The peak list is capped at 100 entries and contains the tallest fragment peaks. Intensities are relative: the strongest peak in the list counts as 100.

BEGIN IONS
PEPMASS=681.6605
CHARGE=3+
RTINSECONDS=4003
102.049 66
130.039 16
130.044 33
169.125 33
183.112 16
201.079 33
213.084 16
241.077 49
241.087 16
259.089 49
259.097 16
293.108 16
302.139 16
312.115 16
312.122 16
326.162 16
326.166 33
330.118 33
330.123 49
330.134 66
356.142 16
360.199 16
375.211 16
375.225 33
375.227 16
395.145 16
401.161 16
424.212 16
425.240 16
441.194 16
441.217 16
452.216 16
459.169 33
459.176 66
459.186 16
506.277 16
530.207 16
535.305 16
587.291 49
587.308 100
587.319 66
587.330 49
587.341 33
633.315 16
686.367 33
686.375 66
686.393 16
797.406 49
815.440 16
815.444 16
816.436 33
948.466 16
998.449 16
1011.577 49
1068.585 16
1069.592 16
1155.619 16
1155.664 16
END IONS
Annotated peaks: 375.225 y3 +IDK; 587.308 y5 +PD; 686.375 y6 +V; 506.277 y9^2+ +PVE; 259.089 b2 +[Acetyl]-SE; 330.134 b3 +A; 459.169 b4 +E; 530.207 b5 +A; 797.406 y7-H2O; 633.315 y12-H2O^2+; 241.077 b2-H2O; 312.122 b3-H2O; 302.139 a3; 425.240 internal PVEV
Ranked matches: {"[Acetyl]-SEAEAETQSGPVEVPDIDK": 0.90}
Mods: acetylation on the N-terminus
Calculated mass: 2041.9328 Da
Mass error: +13.2 ppm
Bonds covered: 8 of 18
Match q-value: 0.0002
Source protein: K Homology domain-containing protein (CHLRE_16g672750v5, A8J3F8)
Position in protein: 2-20
Species: Chlamydomonas reinhardtii
Precursor neutral mass: 2041.960 Da
Residues the ladder does not order: S1-E2, E6-G10, P11-E13, P15-D16, I17-K19

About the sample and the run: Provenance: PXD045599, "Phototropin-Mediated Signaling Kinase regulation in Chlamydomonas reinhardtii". Taxonomy: Chlamydomonas reinhardtii. Phosphoproteomics of Chlamydomonas reinhardtii wild type and phototropin mutant cells to find kinases in the phototropin signaling pathway. Cells were dark acclimated and then exposed to blue light. The digestion used trypsin. Acquisition instrument: TripleTOF 5600.